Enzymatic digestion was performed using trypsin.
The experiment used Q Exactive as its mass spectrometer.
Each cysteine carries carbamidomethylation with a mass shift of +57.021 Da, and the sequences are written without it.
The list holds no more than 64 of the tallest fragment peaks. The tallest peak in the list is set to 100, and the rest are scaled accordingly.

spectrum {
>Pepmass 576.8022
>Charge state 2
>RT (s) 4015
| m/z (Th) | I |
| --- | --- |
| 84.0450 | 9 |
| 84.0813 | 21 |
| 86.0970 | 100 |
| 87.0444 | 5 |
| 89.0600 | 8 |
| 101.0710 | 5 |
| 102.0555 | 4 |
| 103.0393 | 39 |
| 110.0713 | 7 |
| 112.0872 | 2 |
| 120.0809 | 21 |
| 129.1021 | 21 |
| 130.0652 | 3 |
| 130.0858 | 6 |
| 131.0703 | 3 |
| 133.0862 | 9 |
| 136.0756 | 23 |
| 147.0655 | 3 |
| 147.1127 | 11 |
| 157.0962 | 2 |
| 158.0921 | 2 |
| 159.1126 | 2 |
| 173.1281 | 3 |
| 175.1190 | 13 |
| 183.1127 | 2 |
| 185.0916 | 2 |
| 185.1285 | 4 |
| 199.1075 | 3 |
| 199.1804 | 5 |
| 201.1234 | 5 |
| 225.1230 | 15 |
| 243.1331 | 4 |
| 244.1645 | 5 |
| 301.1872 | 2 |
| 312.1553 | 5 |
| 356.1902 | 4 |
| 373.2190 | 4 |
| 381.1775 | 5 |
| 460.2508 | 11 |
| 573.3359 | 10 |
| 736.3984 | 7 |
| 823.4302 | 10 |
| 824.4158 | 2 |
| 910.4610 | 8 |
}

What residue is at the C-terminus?
Residue: arginine (R).

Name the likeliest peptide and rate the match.
(+42.01)-SLSSYLSPTR
ID confidence: 0.90
Alternatives: none in contention

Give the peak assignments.
86.0970 is imm(L/I), 102.0555 is a_1, 112.0872 is imm(R-NH3), 136.0756 is imm(Y), 157.0962 is int SP-CO, 158.0921 is y_1-NH3, 173.1281 is int LS-CO, 175.1190 is y_1, 183.1127 is int LS-H2O, 185.0916 is int SP, 199.1075 is int PT, 201.1234 is int LS, 225.1230 is b_2-H2O, 243.1331 is b_2, 312.1553 is b_3-H2O, 356.1902 is y_3-NH3, 373.2190 is y_3, 460.2508 is y_4, 573.3359 is y_5, 736.3984 is y_6, 823.4302 is y_7, 910.4610 is y_8

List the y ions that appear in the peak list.
y1, y3, y4, y5, y6, y7 and y8.

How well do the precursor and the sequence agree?
The theoretical value, m/z 576.7984, yields a relative error of +6.6 ppm.